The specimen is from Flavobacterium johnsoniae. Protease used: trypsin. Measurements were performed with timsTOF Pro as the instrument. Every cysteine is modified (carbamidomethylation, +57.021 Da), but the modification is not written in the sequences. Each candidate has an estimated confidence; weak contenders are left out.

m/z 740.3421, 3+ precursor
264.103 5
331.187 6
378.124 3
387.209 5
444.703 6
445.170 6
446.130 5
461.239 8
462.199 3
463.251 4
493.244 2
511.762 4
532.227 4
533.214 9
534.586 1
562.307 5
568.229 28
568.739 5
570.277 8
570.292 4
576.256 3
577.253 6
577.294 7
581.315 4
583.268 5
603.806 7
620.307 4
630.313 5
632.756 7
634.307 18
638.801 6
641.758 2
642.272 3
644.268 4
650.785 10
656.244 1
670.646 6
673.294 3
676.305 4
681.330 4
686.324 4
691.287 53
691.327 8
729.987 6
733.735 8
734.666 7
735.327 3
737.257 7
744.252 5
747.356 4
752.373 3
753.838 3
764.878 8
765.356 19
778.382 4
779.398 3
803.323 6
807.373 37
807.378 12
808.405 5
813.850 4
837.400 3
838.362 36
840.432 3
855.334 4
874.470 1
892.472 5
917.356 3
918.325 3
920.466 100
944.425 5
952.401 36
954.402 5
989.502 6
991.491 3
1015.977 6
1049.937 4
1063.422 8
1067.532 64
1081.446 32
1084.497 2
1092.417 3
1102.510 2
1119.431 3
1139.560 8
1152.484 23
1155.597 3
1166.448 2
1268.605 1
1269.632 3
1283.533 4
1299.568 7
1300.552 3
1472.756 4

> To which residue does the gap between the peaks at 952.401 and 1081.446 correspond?
gap=129.045; residue=glutamate (E); residue mass=129.043

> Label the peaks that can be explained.
461.239 [y4], 576.256 [y5], 691.287 [y6], 838.362 [y7], 952.401 [y8], 1081.446 [y9], 1152.484 [y10], 1299.568 [y11], 735.327 [y13 2+], 807.378 [b7], 920.466 [b8], 1067.532 [b9], 634.307 [b11 2+], 691.327 [b12 2+], 764.878 [b13 2+], 944.425 [b16 2+], 1063.422 [y9-H2O], 532.227 [y9-H2O 2+], 568.229 [y10-NH3 2+], 641.758 [y11-NH3 2+], 813.850 [b14-NH3 2+], 892.472 [a8], 734.666 [precursor-NH3 3+], 462.199 [FAEN internal]

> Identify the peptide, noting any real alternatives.
RPYFDAGLFAENFDDENAK (prob. 0.99)

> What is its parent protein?
Hydrogenase (BKM63_22910, A0A1J7C1V8), residues 242 to 260.

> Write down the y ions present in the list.
y4, y5, y6, y7, y8, y9, y10, y11 and y13.